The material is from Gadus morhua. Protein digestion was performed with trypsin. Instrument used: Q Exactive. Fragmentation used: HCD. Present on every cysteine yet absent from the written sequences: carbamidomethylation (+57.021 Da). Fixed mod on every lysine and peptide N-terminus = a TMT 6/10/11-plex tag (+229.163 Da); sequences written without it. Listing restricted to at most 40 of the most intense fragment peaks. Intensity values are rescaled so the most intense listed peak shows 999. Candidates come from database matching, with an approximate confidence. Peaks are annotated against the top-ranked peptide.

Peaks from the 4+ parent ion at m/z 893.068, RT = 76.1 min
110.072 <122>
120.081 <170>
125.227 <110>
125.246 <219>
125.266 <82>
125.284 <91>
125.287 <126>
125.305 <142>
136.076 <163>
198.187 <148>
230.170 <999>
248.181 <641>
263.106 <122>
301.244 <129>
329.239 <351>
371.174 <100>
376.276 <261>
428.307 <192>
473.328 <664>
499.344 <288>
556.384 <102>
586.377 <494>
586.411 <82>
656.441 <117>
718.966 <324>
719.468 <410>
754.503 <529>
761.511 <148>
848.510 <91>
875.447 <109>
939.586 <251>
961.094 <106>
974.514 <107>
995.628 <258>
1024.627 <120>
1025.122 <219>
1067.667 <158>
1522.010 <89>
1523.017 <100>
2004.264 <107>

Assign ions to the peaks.
376.276 y1 +K; 473.328 y2 +P; 586.411 y3 +L; 754.503 y5 +PA; 556.384 y6²⁺ +K; 656.441 y8²⁺ +SI; 1522.010 y10 +PI; 761.511 y10²⁺; 329.239 b1 +V; 428.307 b2 +V; 499.344 b3 +A; 586.377 b4 +S; 718.966 b10²⁺; 1024.627 b15²⁺; 301.244 a1; 371.174 int PCL; 230.170 cleaved tag; 719.468 b10²⁺+i; 1025.122 b15²⁺+i; 1523.017 y10+i

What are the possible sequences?
VVASPPISVKPCLIQPISIKPALPK - 0.99

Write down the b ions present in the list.
b1, b2, b3, b4, b10 and b15.